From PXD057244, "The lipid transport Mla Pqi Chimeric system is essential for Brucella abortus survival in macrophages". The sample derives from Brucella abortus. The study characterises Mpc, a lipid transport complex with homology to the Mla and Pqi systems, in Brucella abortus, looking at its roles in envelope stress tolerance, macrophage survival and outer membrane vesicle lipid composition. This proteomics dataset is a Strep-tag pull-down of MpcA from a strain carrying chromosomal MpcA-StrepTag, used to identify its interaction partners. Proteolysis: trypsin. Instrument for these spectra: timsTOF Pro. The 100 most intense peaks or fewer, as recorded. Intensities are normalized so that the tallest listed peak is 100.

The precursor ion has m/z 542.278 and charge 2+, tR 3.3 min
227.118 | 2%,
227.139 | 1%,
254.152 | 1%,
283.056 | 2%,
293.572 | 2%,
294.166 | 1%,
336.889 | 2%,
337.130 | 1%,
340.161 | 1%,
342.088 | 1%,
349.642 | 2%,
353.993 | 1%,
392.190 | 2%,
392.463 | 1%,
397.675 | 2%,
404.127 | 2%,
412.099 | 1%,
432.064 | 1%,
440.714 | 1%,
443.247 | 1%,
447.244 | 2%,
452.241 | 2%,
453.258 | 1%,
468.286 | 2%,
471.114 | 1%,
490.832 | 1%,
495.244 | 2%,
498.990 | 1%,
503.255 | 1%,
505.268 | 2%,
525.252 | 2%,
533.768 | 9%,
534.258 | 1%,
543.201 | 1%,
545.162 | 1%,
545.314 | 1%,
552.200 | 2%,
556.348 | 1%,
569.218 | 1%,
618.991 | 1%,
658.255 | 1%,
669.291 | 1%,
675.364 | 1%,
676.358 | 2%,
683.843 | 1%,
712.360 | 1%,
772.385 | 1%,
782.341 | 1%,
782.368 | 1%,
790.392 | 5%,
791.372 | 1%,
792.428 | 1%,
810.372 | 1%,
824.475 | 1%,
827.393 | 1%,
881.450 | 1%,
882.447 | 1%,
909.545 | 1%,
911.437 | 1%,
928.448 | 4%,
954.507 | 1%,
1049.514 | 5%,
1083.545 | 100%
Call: HRDC[+57.0215]QLVR
Conf.: probable, 90%
Modified residues: carbamidomethylation on C4 | Chemical formula: C43H74N18O13S | Intensity explained: 65% | Bond coverage: 4 of 7 | From protein: Large ribosomal subunit protein bL36 (rpmJ, Q57BD5) | Residues: 14-21
Peak annotations: b2 (294.166), prec-NH3(2+) (533.768), b4-NH3 (552.200), b4 (569.218), y5 (675.364), y6-H2O (772.385), a6 (782.368), y6 (790.392), b6 (810.372), prec (1083.545)